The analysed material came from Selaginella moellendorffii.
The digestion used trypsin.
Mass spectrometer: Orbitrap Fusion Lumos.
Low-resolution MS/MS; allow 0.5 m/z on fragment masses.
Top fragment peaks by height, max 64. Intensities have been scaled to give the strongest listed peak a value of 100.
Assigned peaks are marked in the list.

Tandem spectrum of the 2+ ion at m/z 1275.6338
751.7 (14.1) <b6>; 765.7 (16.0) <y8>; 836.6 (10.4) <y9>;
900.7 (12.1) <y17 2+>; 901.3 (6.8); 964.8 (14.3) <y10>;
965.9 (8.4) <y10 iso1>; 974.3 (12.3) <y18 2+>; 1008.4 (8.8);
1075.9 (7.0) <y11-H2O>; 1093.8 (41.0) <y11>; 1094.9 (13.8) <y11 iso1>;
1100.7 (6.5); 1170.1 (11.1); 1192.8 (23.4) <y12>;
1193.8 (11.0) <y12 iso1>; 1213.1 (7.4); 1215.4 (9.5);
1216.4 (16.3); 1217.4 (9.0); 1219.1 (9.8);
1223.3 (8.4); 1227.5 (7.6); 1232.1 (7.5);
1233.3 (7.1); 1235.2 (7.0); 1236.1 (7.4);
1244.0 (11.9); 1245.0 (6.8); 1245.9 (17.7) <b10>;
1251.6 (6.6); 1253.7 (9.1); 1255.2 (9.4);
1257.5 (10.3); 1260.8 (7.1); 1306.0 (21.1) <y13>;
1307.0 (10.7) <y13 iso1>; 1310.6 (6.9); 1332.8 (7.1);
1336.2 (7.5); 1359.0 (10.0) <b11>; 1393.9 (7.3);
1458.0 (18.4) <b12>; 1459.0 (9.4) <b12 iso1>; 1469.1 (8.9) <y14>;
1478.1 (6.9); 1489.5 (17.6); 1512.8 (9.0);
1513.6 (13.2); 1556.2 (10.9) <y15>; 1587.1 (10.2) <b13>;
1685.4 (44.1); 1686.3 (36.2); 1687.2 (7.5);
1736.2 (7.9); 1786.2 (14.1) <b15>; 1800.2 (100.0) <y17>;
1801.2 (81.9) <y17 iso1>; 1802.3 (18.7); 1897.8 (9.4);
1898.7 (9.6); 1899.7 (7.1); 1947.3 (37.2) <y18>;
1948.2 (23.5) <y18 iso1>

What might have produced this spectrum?
VLYEVFPM[+15.9949]SYLVEQAGGQAFTGK
P(correct): 99%

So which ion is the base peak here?
The annotation at m/z 1800.2 is y17, which stands for the last 17 residues (PMSYLVEQAGGQAFTGK), charge 1+.

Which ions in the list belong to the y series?
y8, y9, y10, y11, y12, y13, y14, y15, y17 and y18.

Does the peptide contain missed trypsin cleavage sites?
No missed cleavages.

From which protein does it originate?
Fructose-1,6-bisphosphatase, cytosolic (SELMODRAFT_270139, D8TFK8), residues 280 to 302; it is shared, with other genes numbering 2.